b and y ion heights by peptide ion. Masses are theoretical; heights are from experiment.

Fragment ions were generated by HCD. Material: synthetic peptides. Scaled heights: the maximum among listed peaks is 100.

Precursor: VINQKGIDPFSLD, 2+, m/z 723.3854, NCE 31
213.160	66.0 (b2),
247.129	73.0 (y2),
327.203	16.0 (b3),
334.161	16.0 (y3),
434.748	9.0 (b8++),
455.261	15.0 (b4),
483.274	19.0 (b9++),
556.809	11.0 (b10++),
578.282	57.0 (y5),
583.356	9.0 (b5),
600.325	24.0 (b11++),
617.309	7.0 (y11++),
640.378	16.0 (b6),
753.462	35.0 (b7),
806.393	7.0 (y7),
868.489	100.0 (b8),
991.509	16.0 (y9),
1112.610	30.0 (b10),
1199.642	28.0 (b11),
1233.611	25.0 (y11)

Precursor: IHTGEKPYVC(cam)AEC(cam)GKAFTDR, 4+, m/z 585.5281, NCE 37
175.119	51.0 (y1),
251.150	98.0 (b2),
290.146	3.0 (y2),
352.198	10.0 (b3),
369.201	4.0 (y6++),
391.194	22.0 (y3),
397.711	4.0 (y7++),
477.727	25.0 (y8++),
513.274	5.0 (b9++),
538.262	59.0 (y4),
542.248	6.0 (y9++),
558.585	9.0 (y14+++),
577.767	15.0 (y10++),
593.290	2.0 (b10++),
601.284	7.0 (y15+++),
609.299	100.0 (y5),
657.782	55.0 (y11++),
663.305	3.0 (y17+++),
666.357	3.0 (b6),
693.330	2.0 (b12++),
696.987	11.0 (y18+++),
707.316	31.0 (y12++),
737.394	15.0 (y6),
788.848	15.0 (y13++),
794.416	35.0 (y7),
837.374	48.0 (y14++),
901.422	5.0 (y15++),
954.446	41.0 (y8),
1083.489	24.0 (y9),
1154.526	22.0 (y10),
1314.557	24.0 (y11),
1413.625	9.0 (y12)

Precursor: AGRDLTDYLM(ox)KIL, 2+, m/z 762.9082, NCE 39
129.066	1.0 (b2),
132.102	1.0 (y1),
245.186	4.0 (y2),
285.167	5.0 (b3),
365.180	5.0 (b7++),
373.281	6.0 (y3),
400.194	9.0 (b4),
446.712	6.0 (b8++),
503.254	1.0 (b9++),
513.278	3.0 (b5),
614.326	4.0 (b6),
697.361	2.0 (b12++),
729.353	100.0 (b7),
892.416	54.0 (b8),
1005.500	42.0 (b9),
1152.535	12.0 (b10),
1280.630	1.0 (b11)

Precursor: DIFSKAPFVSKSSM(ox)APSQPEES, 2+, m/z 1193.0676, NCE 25
376.187	14.3 (b3),
461.188	92.9 (y4),
463.219	28.6 (b4),
589.246	14.3 (y5),
591.314	21.4 (b5),
662.351	100.0 (b6),
773.331	78.6 (y7),
844.368	28.6 (y8),
961.962	14.3 (y18++),
962.977	85.7 (b18++),
1005.540	35.7 (b9),
1076.025	21.4 (b20++),
1135.554	7.1 (y21++),
1140.546	57.1 (b21++),
1220.667	14.3 (b11),
1380.595	14.3 (y13)

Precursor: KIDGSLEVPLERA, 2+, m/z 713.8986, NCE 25
242.186	24.4 (b2),
246.156	13.3 (y2),
357.213	46.7 (b3),
375.199	3.3 (y3),
414.235	5.6 (b4),
488.283	2.2 (y4),
501.267	12.2 (b5),
585.336	100.0 (y5),
614.351	17.8 (b6),
649.851	7.8 (y12++),
669.375	18.9 (b12++),
684.404	50.0 (y6),
743.393	24.4 (b7),
813.446	47.8 (y7),
842.462	42.2 (b8),
926.531	27.8 (y8),
1013.563	13.3 (y9),
1052.599	3.3 (b10),
1070.584	57.8 (y10),
1181.641	3.3 (b11),
1185.611	94.5 (y11),
1298.695	28.9 (y12)

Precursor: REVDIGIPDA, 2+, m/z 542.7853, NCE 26
205.082	2.0 (y2),
302.135	89.0 (y3),
500.246	3.0 (b4),
613.330	2.0 (b5),
670.352	12.0 (b6),
783.436	100.0 (b7)